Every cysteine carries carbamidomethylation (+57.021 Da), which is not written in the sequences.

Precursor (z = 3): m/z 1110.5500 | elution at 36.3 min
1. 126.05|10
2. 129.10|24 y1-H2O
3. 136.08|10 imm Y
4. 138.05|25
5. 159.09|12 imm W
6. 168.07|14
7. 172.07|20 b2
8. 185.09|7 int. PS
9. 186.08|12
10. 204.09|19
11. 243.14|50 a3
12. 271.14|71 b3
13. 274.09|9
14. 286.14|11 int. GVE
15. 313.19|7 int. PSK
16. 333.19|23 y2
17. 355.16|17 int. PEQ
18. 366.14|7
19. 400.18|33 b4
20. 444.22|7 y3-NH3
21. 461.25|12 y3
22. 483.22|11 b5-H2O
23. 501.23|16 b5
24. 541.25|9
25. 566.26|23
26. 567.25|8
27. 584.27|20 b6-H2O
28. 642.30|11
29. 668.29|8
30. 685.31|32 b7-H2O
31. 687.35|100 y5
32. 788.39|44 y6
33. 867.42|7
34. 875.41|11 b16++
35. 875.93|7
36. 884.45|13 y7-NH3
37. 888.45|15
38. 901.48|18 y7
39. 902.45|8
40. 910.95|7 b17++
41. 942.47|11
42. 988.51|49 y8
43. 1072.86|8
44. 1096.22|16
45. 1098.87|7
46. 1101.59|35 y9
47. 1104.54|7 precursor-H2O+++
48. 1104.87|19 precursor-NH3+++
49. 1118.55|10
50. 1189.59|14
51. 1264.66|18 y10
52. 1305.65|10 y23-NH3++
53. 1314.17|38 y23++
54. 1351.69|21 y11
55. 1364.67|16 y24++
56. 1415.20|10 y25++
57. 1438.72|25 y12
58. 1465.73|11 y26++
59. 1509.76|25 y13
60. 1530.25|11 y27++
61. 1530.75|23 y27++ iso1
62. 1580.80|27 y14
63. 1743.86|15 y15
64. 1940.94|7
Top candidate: [+43.0058]-AGVETTTPSKQSNNKYAASSYLSLTPEQWK [99%]
Elemental formula: C145H225N39O51; Mass error: +2.1 ppm; Explained intensity: 78%; Bond coverage: 19 of 29; Residues the ladder does not order: A1-G2, P8-K15, P26-E27, W29-K30

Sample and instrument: The sample was obtained from Homo sapiens. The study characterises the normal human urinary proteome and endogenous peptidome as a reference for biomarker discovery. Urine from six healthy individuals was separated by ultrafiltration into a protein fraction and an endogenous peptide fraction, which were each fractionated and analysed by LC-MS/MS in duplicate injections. Precursor fragmentation: HCD.